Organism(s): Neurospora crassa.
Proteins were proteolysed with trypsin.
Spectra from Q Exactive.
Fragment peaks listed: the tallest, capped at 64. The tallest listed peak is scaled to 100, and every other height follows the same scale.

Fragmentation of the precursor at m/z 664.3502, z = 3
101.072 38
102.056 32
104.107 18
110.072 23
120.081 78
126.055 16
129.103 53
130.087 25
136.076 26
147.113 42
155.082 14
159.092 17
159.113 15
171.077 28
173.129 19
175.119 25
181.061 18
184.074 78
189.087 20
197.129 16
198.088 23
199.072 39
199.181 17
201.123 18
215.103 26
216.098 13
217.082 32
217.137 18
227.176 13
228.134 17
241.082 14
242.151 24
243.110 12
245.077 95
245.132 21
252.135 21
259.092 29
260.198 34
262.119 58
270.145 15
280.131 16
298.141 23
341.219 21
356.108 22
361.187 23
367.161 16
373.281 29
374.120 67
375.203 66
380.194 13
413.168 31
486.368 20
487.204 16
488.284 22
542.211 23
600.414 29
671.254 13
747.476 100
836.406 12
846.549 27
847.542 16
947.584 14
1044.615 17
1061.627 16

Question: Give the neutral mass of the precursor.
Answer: By the relation M = (m/z − 1.00728) × 3, M is 1990.029 Da.

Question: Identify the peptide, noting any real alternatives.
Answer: ESVDEELQNTVFNLLLK - secure

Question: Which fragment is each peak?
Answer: 747.476 y6, 120.081 imm F, 374.120 int(DEE), 375.203 int(FNL), 129.103 y1-H2O, 147.113 y1, 199.072 b2-H2O, 101.072 imm Q, 260.198 y2, 102.056 a1, 217.082 b2, 413.168 b4-H2O, 373.281 y3, 600.414 y5, 846.549 y7, 130.087 y1-NH3, 298.141 b3-H2O, 361.187 int(VFN), 542.211 b5-H2O, 488.284 int(FNLL), 356.108 int(DEE-H2O), 341.219 int(NLL), 486.368 y4, 189.087 a2, 1044.615 y9-NH3, 487.204 int(DEEL), 1061.627 y9, 947.584 y8, 671.254 b6-H2O

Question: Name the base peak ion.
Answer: Assignment for m/z 747.476: y6, i.e. the last 6 residues (FNLLLK), charge 1+.

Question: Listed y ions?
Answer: y1, y2, y3, y4, y5, y6, y7, y8 and y9.